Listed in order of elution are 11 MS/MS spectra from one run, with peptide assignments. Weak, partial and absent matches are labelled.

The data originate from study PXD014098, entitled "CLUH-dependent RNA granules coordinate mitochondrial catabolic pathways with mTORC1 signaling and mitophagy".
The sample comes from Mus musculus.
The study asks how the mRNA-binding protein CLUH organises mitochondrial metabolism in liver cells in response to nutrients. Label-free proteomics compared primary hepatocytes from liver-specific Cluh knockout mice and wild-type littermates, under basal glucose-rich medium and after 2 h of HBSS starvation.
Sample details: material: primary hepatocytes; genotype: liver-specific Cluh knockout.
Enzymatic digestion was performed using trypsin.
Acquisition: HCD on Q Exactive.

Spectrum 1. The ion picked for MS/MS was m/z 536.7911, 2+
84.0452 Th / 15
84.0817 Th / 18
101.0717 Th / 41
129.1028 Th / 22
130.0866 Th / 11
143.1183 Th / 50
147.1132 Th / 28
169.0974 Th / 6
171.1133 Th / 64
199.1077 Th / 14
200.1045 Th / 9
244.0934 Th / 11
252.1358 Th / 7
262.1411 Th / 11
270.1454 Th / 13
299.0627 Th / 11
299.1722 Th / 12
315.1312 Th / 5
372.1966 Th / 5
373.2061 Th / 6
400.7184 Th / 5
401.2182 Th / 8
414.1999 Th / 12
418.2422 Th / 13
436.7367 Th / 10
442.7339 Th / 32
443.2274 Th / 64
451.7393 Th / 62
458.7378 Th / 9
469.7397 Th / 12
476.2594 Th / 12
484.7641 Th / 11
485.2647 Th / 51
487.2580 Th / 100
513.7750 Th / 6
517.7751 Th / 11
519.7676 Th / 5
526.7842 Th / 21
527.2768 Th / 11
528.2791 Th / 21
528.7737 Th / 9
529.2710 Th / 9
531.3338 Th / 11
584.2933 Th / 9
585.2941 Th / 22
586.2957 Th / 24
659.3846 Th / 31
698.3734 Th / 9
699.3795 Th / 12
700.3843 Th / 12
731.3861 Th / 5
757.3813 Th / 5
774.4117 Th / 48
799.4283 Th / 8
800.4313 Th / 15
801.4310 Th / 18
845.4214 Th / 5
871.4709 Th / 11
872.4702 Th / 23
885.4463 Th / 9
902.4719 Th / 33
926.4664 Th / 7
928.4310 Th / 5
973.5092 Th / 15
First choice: VAQDQLRDK (confidence 99%)
Peaks accounted for: 147.11 -> y1 +K, 262.14 -> y2 +D, 418.24 -> y3 +R, 659.38 -> y5 +QL, 774.41 -> y6 +D, 902.47 -> y7 +Q, 451.74 -> y7^2, 973.51 -> y8 +A, 487.26 -> y8^2, 171.11 -> b2 +VA, 299.17 -> b3 +Q, 414.20 -> b4 +D, 926.47 -> b8, 129.10 -> y1-H2O, 130.09 -> y1-NH3, 401.22 -> y3-NH3, 757.38 -> y6-NH3, 885.45 -> y7-NH3, 442.73 -> y7-H2O^2, 443.23 -> y7-NH3^2, 143.12 -> a2, 528.28 -> prec-NH3^2, 200.10 -> int(AQ), 244.09 -> int(QD), 315.13 -> int(AQD), 84.05 -> imm(Q-NH3), 84.08 -> imm(K-NH3), 101.07 -> imm(Q)

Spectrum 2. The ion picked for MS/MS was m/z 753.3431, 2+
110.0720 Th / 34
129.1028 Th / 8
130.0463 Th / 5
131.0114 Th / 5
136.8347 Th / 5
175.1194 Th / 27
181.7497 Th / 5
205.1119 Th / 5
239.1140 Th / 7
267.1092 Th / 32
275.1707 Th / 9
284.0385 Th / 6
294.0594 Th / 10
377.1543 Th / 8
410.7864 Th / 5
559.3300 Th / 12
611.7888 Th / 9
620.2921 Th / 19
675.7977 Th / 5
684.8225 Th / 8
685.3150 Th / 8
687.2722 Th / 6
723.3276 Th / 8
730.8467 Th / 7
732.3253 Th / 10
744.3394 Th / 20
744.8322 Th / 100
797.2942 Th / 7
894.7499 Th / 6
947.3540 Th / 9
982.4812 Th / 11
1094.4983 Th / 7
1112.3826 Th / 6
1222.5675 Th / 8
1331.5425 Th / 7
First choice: HEQEYMEVRER (confidence 99%)
Peaks accounted for: 175.12 -> y1 +R, 559.33 -> y4 +VRE, 982.48 -> y7 +YME, 620.29 -> y9^2 +QE, 684.82 -> y10^2 +E, 267.11 -> b2 +HE, 687.27 -> b5 +QEY, 947.35 -> b7 +ME, 1331.54 -> b10 +VRE, 1094.50 -> y8-NH3, 1222.57 -> y9-NH3, 611.79 -> y9-NH3^2, 675.80 -> y10-H2O^2, 377.15 -> b3-H2O, 239.11 -> a2, 744.34 -> prec-H2O^2, 744.83 -> prec-NH3^2, 110.07 -> imm(H)

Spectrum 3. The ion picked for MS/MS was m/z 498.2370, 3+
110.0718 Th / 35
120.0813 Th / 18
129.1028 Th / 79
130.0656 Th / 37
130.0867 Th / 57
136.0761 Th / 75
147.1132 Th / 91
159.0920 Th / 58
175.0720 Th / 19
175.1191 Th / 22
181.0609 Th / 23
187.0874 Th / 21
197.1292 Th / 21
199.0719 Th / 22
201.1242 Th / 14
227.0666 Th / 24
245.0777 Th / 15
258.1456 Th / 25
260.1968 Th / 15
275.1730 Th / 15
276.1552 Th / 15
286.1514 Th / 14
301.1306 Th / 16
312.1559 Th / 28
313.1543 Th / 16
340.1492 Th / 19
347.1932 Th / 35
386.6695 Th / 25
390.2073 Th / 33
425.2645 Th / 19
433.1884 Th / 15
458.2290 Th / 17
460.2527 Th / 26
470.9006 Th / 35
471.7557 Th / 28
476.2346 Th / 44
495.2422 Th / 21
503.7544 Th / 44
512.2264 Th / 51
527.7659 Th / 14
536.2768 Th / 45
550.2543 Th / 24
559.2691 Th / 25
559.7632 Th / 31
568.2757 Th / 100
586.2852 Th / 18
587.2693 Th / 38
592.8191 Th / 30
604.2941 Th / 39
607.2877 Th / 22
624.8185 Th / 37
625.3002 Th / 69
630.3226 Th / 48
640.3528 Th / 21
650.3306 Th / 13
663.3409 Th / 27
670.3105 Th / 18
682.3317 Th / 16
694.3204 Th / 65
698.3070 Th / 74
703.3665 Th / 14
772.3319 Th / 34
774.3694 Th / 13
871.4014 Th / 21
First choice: EDIERM[Oxidation]VQEAEK (confidence 99%)
Peaks accounted for: 147.11 -> y1 +K, 276.16 -> y2 +E, 347.19 -> y3 +A, 476.23 -> y4 +E, 604.29 -> y5 +Q, 703.37 -> y6 +V, 503.75 -> y8^2 +RM[Oxidation], 568.28 -> y9^2 +E, 624.82 -> y10^2 +I, 682.33 -> y11^2 +D, 245.08 -> b2 +ED, 129.10 -> y1-H2O, 130.09 -> y1-NH3, 258.15 -> y2-H2O, 458.23 -> y4-H2O, 586.29 -> y5-H2O, 587.27 -> y5-NH3, 471.76 -> y8-CH4SO^2, 495.24 -> y8-NH3^2, 536.28 -> y9-CH4SO^2, 559.27 -> y9-H2O^2, 559.76 -> y9-NH3^2, 592.82 -> y10-CH4SO^2, 650.33 -> y11-CH4SO^2, 227.07 -> b2-H2O, 340.15 -> b3-H2O, 625.30 -> b5-H2O, 313.15 -> b5-H2O^2, 772.33 -> b6-H2O, 386.67 -> b6-H2O^2, 871.40 -> b7-H2O, 286.15 -> int(ER), 433.19 -> int(ERM[Oxidation])
Likely co-fragmented peptide: HYGPGWVSM[Oxidation]ANAGK/3 at m/z 497.57, with 275.17 -> y3, 301.13 -> b2, 460.25 -> y5, 512.23 -> b5, 607.29 -> y6, 694.32 -> y7, 698.31 -> b6

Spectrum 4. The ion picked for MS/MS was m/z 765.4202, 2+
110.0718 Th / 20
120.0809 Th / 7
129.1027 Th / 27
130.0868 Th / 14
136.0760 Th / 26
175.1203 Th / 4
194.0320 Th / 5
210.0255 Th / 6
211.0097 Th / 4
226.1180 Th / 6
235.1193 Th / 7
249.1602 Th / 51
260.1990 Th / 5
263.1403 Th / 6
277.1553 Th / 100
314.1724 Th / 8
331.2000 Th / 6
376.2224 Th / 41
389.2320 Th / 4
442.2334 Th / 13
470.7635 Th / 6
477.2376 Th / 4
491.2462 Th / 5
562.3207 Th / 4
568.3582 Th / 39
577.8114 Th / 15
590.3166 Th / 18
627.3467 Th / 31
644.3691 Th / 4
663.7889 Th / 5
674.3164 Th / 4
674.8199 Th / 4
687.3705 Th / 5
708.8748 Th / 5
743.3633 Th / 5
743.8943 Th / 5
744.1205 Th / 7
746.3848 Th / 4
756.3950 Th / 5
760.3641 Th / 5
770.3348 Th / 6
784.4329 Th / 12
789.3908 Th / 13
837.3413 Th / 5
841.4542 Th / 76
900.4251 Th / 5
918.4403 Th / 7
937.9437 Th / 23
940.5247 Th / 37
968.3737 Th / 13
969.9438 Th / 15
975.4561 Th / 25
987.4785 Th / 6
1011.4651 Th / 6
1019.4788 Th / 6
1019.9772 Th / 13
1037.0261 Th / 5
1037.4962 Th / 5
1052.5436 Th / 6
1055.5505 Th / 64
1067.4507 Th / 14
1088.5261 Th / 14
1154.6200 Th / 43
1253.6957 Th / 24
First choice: IYVVDVGSEPRAPK (confidence 99%)
Peaks accounted for: 568.36 -> y5, 784.43 -> y7 +SE, 841.45 -> y8 +G, 940.52 -> y9 +V, 470.76 -> y9^2, 1055.55 -> y10 +D, 1154.62 -> y11 +V, 577.81 -> y11^2, 1253.70 -> y12 +V, 627.35 -> y12^2, 708.87 -> y13^2 +Y, 277.16 -> b2 +IY, 376.22 -> b3 +V, 590.32 -> b5 +VD, 129.10 -> y1-H2O, 130.09 -> y1-NH3, 249.16 -> a2, 562.32 -> a5, 263.14 -> int(YV), 314.17 -> int(VVD), 477.24 -> int(YVVD), 136.08 -> imm(Y)

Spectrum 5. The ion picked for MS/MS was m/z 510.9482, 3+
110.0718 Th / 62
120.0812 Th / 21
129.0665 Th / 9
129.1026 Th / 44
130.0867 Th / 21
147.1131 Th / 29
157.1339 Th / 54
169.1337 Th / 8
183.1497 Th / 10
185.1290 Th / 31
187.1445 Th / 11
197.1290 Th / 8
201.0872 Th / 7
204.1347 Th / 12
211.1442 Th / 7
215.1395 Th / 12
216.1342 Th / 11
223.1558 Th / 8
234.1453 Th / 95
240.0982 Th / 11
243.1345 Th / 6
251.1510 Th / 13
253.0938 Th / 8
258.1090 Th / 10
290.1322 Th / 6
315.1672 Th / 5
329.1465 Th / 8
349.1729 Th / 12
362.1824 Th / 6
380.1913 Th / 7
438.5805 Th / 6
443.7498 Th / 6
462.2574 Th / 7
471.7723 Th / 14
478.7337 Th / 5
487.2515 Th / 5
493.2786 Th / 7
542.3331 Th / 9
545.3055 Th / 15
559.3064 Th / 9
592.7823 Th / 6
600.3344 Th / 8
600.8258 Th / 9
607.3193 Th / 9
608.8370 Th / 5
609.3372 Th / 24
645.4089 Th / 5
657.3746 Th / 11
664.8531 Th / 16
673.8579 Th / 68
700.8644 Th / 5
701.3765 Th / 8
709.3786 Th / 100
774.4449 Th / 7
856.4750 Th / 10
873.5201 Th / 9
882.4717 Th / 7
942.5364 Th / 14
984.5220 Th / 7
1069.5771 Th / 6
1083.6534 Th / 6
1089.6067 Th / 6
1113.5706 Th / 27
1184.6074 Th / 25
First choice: LAEQFPRQVLDSK (confidence 99%)
Peaks accounted for: 147.11 -> y1 +K, 234.15 -> y2 +S, 349.17 -> y3 +D, 462.26 -> y4 +L, 942.54 -> y8, 471.77 -> y8^2, 1089.61 -> y9 +F, 545.31 -> y9^2, 609.34 -> y10^2 +Q, 673.86 -> y11^2 +E, 709.38 -> y12^2 +A, 185.13 -> b2 +LA, 1069.58 -> b9, 129.10 -> y1-H2O, 130.09 -> y1-NH3, 216.13 -> y2-H2O, 600.33 -> y10-H2O^2, 600.83 -> y10-NH3^2, 664.85 -> y11-H2O^2, 700.86 -> y12-NH3^2, 157.13 -> a2, 201.09 -> int(AE), 240.10 -> int(EQ-H2O), 258.11 -> int(EQ), 329.15 -> int(AEQ), 120.08 -> imm(F)

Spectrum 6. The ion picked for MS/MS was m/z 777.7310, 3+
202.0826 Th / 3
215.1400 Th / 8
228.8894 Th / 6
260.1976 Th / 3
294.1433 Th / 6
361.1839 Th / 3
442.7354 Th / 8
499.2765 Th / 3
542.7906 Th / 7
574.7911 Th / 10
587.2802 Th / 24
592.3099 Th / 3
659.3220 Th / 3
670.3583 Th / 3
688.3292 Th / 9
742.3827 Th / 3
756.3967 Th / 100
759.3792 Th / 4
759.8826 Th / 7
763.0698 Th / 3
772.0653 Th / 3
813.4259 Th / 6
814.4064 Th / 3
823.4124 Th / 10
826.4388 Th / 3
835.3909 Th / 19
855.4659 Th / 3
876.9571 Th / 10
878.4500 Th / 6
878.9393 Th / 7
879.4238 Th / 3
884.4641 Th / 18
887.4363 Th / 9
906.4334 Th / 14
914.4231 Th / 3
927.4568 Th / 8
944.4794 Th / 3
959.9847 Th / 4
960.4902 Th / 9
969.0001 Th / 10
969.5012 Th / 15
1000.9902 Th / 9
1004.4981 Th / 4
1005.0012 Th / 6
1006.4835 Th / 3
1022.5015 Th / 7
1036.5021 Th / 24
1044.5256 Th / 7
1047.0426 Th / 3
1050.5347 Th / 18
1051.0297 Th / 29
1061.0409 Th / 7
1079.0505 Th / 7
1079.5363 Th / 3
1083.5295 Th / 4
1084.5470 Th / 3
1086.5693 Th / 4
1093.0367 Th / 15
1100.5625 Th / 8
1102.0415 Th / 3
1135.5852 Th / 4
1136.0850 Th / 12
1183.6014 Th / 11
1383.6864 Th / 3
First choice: GQRASLEAAIADAEQRGEM[Oxidation]AIK (confidence 99%)
Peaks accounted for: 260.20 -> y2 +IK, 574.79 -> y10^2, 759.88 -> y14^2, 959.98 -> y18^2, 742.38 -> b7, 813.43 -> b8 +A, 884.46 -> b9 +A, 442.74 -> b9^2, 499.28 -> b10^2 +I, 1183.60 -> b12 +AD, 592.31 -> b12^2, 1383.69 -> b14 +AE, 927.46 -> b18^2, 1000.99 -> b19^2 +M[Oxidation], 1036.50 -> b20^2 +A, 1093.04 -> b21^2 +I, 542.79 -> y10-CH4SO^2, 659.32 -> y12-NH3^2, 756.40 -> prec-CH4SO^3, 772.07 -> prec-NH3^3

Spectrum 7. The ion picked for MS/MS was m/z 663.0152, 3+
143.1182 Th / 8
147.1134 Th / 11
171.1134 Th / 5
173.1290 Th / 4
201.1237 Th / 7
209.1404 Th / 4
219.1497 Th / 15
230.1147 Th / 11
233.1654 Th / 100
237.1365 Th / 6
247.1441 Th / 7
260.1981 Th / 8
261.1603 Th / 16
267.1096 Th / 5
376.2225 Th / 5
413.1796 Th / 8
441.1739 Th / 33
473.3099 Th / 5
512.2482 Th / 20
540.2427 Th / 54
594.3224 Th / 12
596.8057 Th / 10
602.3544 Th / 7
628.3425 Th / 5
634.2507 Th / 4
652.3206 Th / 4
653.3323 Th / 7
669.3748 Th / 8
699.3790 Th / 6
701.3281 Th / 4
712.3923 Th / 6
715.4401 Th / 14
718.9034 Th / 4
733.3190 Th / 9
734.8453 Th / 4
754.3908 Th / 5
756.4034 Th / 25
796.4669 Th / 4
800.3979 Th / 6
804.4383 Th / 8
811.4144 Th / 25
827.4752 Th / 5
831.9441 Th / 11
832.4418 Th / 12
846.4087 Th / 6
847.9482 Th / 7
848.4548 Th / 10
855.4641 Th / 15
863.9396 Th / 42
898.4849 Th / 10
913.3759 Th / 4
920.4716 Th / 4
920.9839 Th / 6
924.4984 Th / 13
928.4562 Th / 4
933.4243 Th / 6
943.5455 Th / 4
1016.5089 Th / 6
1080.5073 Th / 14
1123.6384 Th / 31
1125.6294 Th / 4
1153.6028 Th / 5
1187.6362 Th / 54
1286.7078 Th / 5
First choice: FISSEHVPM[Oxidation]EVIENVIK (confidence 99%)
Peaks accounted for: 147.11 -> y1 +K, 260.20 -> y2 +I, 473.31 -> y4 +NV, 602.35 -> y5 +E, 715.44 -> y6 +I, 943.55 -> y8 +EV, 1187.64 -> y10 +PM[Oxidation], 594.32 -> y10^2, 1286.71 -> y11 +V, 712.39 -> y12^2 +H, 863.94 -> y15^2 +SSE, 261.16 -> b2 +FI, 701.33 -> b6, 800.40 -> b7 +V, 1123.64 -> y10-CH4SO, 811.41 -> y14-H2O^2, 831.94 -> y15-CH4SO^2, 233.17 -> a2, 173.13 -> int(IS-CO), 201.12 -> int(IS), 209.14 -> int(HV-CO), 237.14 -> int(HV), 267.11 -> int(EH), 441.17 -> int(SSEH), 832.44 -> y15-CH4SO^2+i
Likely co-fragmented peptide: DGRISVAGVTSGNVGYLAHAIHQVTK/4 at m/z 663.36, with 628.34 -> b6, 699.38 -> b7, 756.40 -> b8, 796.47 -> y7

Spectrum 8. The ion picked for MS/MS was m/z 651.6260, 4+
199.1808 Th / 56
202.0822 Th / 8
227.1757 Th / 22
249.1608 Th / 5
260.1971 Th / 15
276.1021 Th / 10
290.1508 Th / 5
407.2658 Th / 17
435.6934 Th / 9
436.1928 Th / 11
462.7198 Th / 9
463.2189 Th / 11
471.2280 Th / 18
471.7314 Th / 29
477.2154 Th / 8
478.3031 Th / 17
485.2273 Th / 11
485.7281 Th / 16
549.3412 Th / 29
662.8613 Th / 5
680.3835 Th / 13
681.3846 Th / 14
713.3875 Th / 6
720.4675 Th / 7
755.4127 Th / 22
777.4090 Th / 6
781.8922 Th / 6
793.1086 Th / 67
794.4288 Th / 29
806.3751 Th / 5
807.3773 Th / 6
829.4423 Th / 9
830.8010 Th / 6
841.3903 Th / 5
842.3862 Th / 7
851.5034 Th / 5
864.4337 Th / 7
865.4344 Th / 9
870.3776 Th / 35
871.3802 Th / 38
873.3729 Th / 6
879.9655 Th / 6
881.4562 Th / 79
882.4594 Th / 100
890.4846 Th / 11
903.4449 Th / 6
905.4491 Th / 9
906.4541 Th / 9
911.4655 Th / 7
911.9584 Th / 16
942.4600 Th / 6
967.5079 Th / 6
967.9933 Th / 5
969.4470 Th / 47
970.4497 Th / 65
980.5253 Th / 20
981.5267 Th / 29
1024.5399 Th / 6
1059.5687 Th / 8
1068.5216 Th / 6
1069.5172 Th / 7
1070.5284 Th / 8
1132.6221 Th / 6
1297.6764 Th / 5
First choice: LILGGLEKPEKKEDTTMYLLALK (confidence 90%)
Peaks accounted for: 260.20 -> y2 +LK, 720.47 -> y6, 851.50 -> y7 +M, 1297.68 -> y11, 713.39 -> y12^2 +K, 890.48 -> y15^2 +PEK, 1132.62 -> y20^2, 755.41 -> y20^3, 793.11 -> y21^3 +L, 830.80 -> y22^3 +I, 227.18 -> b2 +LI, 199.18 -> a2
Likely co-fragmented peptide: GAM[Oxidation]LTHENVVSNMAAFLK/3 at m/z 650.33, with 276.10 -> b3, 407.27 -> y3, 478.30 -> y4, 549.34 -> y5, 680.38 -> y6, 794.43 -> y7, 870.38 -> b8, 881.46 -> y8, 969.45 -> b9, 980.53 -> y9, 1068.52 -> b10

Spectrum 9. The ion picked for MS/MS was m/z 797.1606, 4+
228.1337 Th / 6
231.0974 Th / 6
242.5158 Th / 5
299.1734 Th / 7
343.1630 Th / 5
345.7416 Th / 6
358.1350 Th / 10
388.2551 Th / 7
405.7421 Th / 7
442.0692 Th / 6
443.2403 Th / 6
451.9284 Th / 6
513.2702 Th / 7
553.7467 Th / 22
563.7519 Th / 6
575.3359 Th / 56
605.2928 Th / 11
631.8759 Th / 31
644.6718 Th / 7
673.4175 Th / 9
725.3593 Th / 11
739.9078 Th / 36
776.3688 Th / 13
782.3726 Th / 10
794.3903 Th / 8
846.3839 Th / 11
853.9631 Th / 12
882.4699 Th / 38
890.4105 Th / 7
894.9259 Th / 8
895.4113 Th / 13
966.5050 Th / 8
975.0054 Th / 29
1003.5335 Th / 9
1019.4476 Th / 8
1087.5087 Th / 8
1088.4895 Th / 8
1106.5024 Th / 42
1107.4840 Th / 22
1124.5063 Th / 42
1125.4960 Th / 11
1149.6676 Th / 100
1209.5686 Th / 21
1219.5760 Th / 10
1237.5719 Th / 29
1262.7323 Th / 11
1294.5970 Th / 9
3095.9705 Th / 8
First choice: ETYMRINESIGQGDLSELPELHALTAGLK (confidence 90%)
Peaks accounted for: 388.26 -> y4, 673.42 -> y7 +ALT, 405.74 -> y8^2 +H, 1149.67 -> y11 +PEL, 575.34 -> y11^2, 1262.73 -> y12 +L, 631.88 -> y12^2, 739.91 -> y14^2 +SE, 853.96 -> y16^2 +DL, 882.47 -> y17^2 +G, 975.01 -> y19^2 +GQ, 231.10 -> b2 +ET, 794.39 -> b6, 1124.51 -> b9 +NES, 1237.57 -> b10 +I, 1294.60 -> b11 +G, 966.51 -> y19-NH3^2, 776.37 -> b6-H2O, 890.41 -> b7-H2O, 1019.45 -> b8-H2O, 1106.50 -> b9-H2O, 1107.48 -> b9-NH3, 553.75 -> b9-H2O^2, 1219.58 -> b10-H2O, 228.13 -> int(IN), 358.14 -> int(GQGD), 513.27 -> int(RINE)

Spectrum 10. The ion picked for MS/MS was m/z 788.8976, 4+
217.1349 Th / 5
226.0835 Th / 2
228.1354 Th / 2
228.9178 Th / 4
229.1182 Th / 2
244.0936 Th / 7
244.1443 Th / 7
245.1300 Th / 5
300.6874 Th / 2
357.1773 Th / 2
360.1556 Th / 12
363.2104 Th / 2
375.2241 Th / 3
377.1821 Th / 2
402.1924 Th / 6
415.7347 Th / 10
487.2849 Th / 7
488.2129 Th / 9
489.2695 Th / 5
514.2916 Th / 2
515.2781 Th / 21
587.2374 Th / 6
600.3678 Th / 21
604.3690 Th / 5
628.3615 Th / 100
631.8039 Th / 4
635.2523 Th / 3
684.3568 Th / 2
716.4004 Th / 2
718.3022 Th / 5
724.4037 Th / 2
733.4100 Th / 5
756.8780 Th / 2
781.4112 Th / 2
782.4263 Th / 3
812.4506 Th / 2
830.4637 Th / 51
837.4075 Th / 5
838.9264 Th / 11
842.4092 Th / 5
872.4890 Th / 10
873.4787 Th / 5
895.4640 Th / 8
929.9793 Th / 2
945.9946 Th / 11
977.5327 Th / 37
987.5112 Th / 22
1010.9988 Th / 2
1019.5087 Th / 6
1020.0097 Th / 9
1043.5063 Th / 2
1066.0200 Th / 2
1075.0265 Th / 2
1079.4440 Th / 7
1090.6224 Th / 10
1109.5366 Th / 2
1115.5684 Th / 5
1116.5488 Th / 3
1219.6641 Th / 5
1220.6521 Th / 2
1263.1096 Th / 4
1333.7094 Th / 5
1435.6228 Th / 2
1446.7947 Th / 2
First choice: MRNIIPFDQM[Oxidation]TIDDLNEIFPETKLDK (confidence 99%)
Peaks accounted for: 375.22 -> y3 +LDK, 604.37 -> y5 +TK, 733.41 -> y6 +E, 830.46 -> y7 +P, 415.73 -> y7^2, 977.53 -> y8 +F, 489.27 -> y8^2, 1090.62 -> y9 +I, 1219.66 -> y10 +E, 1333.71 -> y11 +N, 1446.79 -> y12 +L, 781.41 -> y13^2 +D, 838.93 -> y14^2 +D, 895.46 -> y15^2 +I, 945.99 -> y16^2 +T, 1019.51 -> y17^2 +M[Oxidation], 1263.11 -> y21^2, 842.41 -> y21^3, 402.19 -> b3 +MRN, 515.28 -> b4 +I, 628.36 -> b5 +I, 363.21 -> b6^2 +P, 872.49 -> b7 +F, 987.51 -> b8 +D, 1115.57 -> b9 +Q, 631.80 -> b10^2 +M[Oxidation], 812.45 -> y7-H2O, 1011.00 -> y17-NH3^2, 1075.03 -> y18-NH3^2, 487.28 -> a4, 600.37 -> a5, 217.13 -> int(PF-CO), 228.14 -> int(NI), 229.12 -> int(ID), 244.09 -> int(DQ), 245.13 -> int(PF), 357.18 -> int(LNE), 360.16 -> int(PFD), 488.21 -> int(PFDQ), 635.25 -> int(PFDQM[Oxidation]), 684.36 -> int(PETKLD), 1020.01 -> y17^2+i

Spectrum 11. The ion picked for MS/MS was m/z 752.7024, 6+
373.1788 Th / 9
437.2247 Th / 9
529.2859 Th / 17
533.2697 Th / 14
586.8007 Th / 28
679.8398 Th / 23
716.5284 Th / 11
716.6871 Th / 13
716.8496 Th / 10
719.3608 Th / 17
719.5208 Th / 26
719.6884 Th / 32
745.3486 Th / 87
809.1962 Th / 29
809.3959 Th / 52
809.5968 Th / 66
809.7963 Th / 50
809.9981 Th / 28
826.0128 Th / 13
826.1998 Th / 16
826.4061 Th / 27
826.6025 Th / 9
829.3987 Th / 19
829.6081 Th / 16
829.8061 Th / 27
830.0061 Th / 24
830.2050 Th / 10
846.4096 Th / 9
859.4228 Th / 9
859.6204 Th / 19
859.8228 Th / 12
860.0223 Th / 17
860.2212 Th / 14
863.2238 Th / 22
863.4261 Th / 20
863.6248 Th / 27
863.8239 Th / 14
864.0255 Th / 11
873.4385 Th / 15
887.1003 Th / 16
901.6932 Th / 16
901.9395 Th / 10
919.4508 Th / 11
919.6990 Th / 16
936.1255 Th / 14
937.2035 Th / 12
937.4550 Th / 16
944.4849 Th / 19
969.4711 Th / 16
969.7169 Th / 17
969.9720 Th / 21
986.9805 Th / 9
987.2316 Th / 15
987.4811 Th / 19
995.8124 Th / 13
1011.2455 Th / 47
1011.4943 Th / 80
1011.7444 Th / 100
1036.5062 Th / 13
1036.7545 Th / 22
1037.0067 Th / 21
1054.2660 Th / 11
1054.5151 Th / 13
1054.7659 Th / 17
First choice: AEPATPAEAAQSDRHSLLEHSREFLDFFWDIAKPDQETR (confidence 60%); or other (confidence 40%)
Peaks accounted for: 533.27 -> y4, 745.35 -> y6 +PD, 373.18 -> y6^2, 873.44 -> y7 +K, 437.22 -> y7^2, 944.48 -> y8 +A, 529.29 -> y9^2 +I, 586.80 -> y10^2 +D, 679.84 -> y11^2 +W, 719.69 -> y17^3, 846.41 -> y20^3 +HSR